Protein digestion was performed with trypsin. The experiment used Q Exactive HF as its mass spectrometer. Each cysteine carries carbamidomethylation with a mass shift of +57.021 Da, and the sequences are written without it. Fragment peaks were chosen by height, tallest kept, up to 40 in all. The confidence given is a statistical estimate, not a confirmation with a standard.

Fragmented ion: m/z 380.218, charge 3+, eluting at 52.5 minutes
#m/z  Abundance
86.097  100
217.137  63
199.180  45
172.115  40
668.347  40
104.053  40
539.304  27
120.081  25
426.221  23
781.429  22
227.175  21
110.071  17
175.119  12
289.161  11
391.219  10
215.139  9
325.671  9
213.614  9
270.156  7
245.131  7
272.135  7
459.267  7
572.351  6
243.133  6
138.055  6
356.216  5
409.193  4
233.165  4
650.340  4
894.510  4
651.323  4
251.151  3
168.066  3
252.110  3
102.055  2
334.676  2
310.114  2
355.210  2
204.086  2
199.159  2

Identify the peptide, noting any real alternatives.
MILLEIHNR - firm, 99%

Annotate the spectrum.
86.10: imm L/I
102.06: imm E
104.05: imm M
110.07: imm H
175.12: y1
199.18: int(IL-CO)
213.61: y3++
215.14: int(LE-CO)
217.14: a2
227.18: int(IL)
243.13: int(LE)
245.13: b2
251.15: int(IH)
252.11: int(HN)
270.16: y4++
272.14: y2-NH3
289.16: y2
325.67: y5-H2O++
334.68: y5++
356.22: int(LLE)
391.22: y6++
409.19: y3-NH3
426.22: y3
539.30: y4
650.34: y5-H2O
651.32: y5-NH3
668.35: y5
781.43: y6
894.51: y7

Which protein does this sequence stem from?
Arp2/3 complex 34 kDa subunit (DPMN_062582, A0A9D4C9Z3), residues 1 to 9.